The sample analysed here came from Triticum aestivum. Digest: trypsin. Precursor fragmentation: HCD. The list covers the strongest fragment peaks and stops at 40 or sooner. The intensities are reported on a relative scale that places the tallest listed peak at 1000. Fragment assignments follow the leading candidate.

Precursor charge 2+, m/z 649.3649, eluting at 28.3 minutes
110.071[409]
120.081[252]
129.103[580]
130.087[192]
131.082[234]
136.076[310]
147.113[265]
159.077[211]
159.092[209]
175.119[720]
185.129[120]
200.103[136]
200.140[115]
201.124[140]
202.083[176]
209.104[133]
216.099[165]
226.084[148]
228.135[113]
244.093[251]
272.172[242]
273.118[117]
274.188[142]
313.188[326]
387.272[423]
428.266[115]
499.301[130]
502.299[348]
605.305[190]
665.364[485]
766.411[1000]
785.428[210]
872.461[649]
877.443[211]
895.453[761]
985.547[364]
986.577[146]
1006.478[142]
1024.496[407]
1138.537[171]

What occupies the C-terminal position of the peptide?
The residue is arginine (R).

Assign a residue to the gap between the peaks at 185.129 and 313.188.
The gap is 128.059, which matches glutamine (Q), residue mass 128.059.

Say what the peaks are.
175.119 → y1
872.461 → y9
985.547 → y10
313.188 → b3
272.172 → y2
785.428 → y8
200.103 → internal AAG
499.301 → y5
185.129 → b2
428.266 → y4
228.135 → internal AGV

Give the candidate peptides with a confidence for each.
IAQLSNTAAGVPR - near certain
Probable second peptide in the scan: ASNEETYDLVR [z=2] - b2 159.077, b3 273.118, y2 274.188, y3 387.272, y4 502.299, y5 665.364, y6 766.411, y7 895.453, y8 1024.496, y9 1138.537